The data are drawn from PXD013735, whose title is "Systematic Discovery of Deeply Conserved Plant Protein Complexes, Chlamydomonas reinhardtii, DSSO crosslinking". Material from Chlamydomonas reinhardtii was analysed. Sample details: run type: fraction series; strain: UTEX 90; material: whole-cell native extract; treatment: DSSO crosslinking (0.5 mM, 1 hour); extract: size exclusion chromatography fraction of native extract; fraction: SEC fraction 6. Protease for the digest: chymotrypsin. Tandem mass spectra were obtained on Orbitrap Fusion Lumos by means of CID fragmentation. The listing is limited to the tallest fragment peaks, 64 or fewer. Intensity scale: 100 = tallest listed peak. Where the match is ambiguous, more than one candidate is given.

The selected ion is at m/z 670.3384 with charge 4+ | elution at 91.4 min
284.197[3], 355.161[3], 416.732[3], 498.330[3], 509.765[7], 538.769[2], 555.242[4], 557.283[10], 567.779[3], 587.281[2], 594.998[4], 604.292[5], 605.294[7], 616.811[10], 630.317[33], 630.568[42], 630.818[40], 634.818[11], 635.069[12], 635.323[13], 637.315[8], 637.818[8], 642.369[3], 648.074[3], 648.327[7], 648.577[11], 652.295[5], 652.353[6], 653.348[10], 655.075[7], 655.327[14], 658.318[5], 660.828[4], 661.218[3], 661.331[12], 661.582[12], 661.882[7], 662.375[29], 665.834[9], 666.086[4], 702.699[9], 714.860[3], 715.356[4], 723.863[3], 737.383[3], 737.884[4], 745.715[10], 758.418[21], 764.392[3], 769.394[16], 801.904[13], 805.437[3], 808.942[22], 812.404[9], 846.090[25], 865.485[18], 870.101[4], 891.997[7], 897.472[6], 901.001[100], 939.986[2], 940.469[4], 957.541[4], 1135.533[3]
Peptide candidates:
  AATEAEARYIEQLVDADEKWEKL (99%)
Modified residues: none; Mass error: +0.4 ppm; Backbone bonds with an ion: 11 of 22; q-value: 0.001; Organism: Chlamydomonas reinhardtii; Residues the ladder does not order: A7-R8, Y9-I10, Q12-L13, V14-D15, A16-D17, E18-L23
Ions assigned:
284.197[3] (?), 355.161[3] (b4-H2O), 416.732[3] (y6++), 498.330[3] (?), 509.765[7] (y8++), 538.769[2] (b10++), 555.242[4] (b6-H2O), 557.283[10] (?), 567.779[3] (?), 587.281[2] (?), 594.998[4] (?), 604.292[5] (?), 605.294[7] (?), 616.811[10] (y10++), 630.317[33] (?), 630.568[42] (?), 630.818[40] (?), 634.818[11] (y21++++), 635.069[12] (y21++++ iso1), 635.323[13] (y21++++ iso2), 637.315[8] (?), 637.818[8] (?), 642.369[3] (?), 648.074[3] (?), 648.327[7] (?), 648.577[11] (?), 652.295[5] (?), 652.353[6] (?), 653.348[10] (?), 655.075[7] (?), 655.327[14] (?), 658.318[5] (b12-H2O++), 660.828[4] (?), 661.218[3] (?), 661.331[12] (?), 661.582[12] (?), 661.882[7] (?), 662.375[29] (?), 665.834[9] (p-H2O++++), 666.086[4] (p-NH3++++), 702.699[9] (y17+++), 714.860[3] (b13-H2O++), 715.356[4] (b13-NH3++), 723.863[3] (b13++), 737.383[3] (y12++), 737.884[4] (y12++ iso1), 745.715[10] (y18+++), 758.418[21] (?), 764.392[3] (b14-H2O++), 769.394[16] (y19+++), 801.904[13] (y13++), 805.437[3] (?), 808.942[22] (?), 812.404[9] (y20+++), 846.090[25] (y21+++), 865.485[18] (?), 870.101[4] (?), 891.997[7] (?), 897.472[6] (?), 901.001[100] (?), 939.986[2] (y15++), 940.469[4] (?), 957.541[4] (?), 1135.533[3] (?)